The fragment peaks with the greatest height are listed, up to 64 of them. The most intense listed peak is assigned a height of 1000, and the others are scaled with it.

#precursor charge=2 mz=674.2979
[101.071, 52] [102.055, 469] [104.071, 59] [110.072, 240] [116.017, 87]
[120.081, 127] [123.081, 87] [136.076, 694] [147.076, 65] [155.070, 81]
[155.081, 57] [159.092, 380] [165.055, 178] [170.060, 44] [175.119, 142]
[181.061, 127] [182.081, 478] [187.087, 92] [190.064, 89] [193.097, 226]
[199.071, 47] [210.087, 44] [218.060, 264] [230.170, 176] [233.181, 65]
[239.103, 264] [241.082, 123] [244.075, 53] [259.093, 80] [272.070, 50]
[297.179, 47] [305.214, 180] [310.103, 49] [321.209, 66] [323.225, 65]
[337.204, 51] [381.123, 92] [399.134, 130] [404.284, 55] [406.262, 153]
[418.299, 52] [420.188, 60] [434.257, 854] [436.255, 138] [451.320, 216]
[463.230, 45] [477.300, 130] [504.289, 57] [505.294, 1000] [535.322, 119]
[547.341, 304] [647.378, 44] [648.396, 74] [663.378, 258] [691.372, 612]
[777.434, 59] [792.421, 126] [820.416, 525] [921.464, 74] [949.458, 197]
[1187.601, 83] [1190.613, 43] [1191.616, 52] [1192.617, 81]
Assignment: [+304.2071]-EAWEEC[+57.0215]GY, high, 99%
Modified residues: a TMTpro tag on the N-terminus and carbamidomethylation on C6
Formula: C53[13C]7H83N11[15N]2O20S
Calculated monoisotopic mass: 1346.5774 Da
Precursor error: +2.9 ppm
Share of listed intensity explained: 65%
Bonds covered: 7 of 7
Protein match: Uridine diphosphate glucose pyrophosphatase NUDT14 (NUDT14, O95848)
Position in protein: 122-129
Protein's organism: Homo sapiens
Peak annotations: 102.055: imm(E), 136.076: imm(Y), 159.092: imm(W), 182.081: y1, 190.064: internal-C[+57.0215]G-CO, 218.060: internal-C[+57.0215]G, 239.103: y2, 241.082: internal-EE-H2O, 259.093: internal-EE, 305.214: cleaved tag, 381.123: y3-H2O, 399.134: y3, 406.262: a1, 434.257: b1, 477.300: a2, 505.294: b2, 663.378: a3, 691.372: b3, 792.421: a4, 820.416: b4, 921.464: a5, 949.458: b5

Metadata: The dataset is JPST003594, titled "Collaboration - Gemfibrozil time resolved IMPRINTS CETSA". Organism: Homo sapiens. Recorded for this sample: strain: PC3; fraction: 17. The protein sample was treated with trypsin for digestion. Acquisition: HCD on Q Exactive.